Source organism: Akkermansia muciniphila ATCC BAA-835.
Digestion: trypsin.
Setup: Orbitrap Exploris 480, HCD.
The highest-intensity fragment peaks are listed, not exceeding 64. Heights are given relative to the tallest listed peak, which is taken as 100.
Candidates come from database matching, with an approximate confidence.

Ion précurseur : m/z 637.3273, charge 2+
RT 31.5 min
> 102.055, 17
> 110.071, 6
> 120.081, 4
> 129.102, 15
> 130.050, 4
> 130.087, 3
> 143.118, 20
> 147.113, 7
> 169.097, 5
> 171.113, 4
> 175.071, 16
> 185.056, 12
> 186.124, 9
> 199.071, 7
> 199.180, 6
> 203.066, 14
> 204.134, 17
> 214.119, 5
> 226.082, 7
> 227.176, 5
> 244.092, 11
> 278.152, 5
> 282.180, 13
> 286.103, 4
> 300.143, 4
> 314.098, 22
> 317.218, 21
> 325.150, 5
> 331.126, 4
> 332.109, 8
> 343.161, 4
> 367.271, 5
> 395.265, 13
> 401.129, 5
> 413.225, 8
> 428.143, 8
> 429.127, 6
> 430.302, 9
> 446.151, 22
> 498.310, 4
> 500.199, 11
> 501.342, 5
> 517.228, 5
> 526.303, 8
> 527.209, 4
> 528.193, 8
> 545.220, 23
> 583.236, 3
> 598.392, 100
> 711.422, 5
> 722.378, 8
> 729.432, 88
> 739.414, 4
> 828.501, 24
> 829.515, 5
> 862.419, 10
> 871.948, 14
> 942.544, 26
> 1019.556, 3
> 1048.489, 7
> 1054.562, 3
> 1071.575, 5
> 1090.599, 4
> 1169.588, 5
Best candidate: DSENVMPALLGK (prob. 99%)
Modified residues: none
Mass error: +1.3 ppm
Explained intensity: 80%
Taxon: Akkermansia muciniphila
Stretches of unproven order: D1-S2
Marked peaks:
> 102.055, 17 "immonium E"
> 110.071, 6 "?"
> 120.081, 4 "?"
> 129.102, 15 "y1-H2O"
> 130.050, 4 "?"
> 130.087, 3 "y1-NH3"
> 143.118, 20 "int LG-CO"
> 147.113, 7 "y1"
> 169.097, 5 "int PA"
> 171.113, 4 "int LG"
> 175.071, 16 "a2"
> 185.056, 12 "b2-H2O"
> 186.124, 9 "y2-H2O"
> 199.071, 7 "?"
> 199.180, 6 "int LL-CO"
> 203.066, 14 "b2"
> 204.134, 17 "y2"
> 214.119, 5 "int NV"
> 226.082, 7 "int EN-H2O"
> 227.176, 5 "int LL"
> 244.092, 11 "int EN"
> 278.152, 5 "?"
> 282.180, 13 "int PAL"
> 286.103, 4 "?"
> 300.143, 4 "?"
> 314.098, 22 "b3-H2O"
> 317.218, 21 "y3"
> 325.150, 5 "int ENV-H2O"
> 331.126, 4 "int SEN"
> 332.109, 8 "b3"
> 343.161, 4 "int ENV"
> 367.271, 5 "?"
> 395.265, 13 "int PALL"
> 401.129, 5 "?"
> 413.225, 8 "?"
> 428.143, 8 "b4-H2O"
> 429.127, 6 "b4-NH3"
> 430.302, 9 "y4"
> 446.151, 22 "b4"
> 498.310, 4 "?"
> 500.199, 11 "?"
> 501.342, 5 "y5"
> 517.228, 5 "a5"
> 526.303, 8 "?"
> 527.209, 4 "b5-H2O"
> 528.193, 8 "b5-NH3"
> 545.220, 23 "b5"
> 583.236, 3 "?"
> 598.392, 100 "y6"
> 711.422, 5 "?"
> 722.378, 8 "?"
> 729.432, 88 "y7"
> 739.414, 4 "?"
> 828.501, 24 "y8"
> 829.515, 5 "?"
> 862.419, 10 "?"
> 871.948, 14 "?"
> 942.544, 26 "y9"
> 1019.556, 3 "?"
> 1048.489, 7 "?"
> 1054.562, 3 "y10-NH3"
> 1071.575, 5 "?"
> 1090.599, 4 "?"
> 1169.588, 5 "?"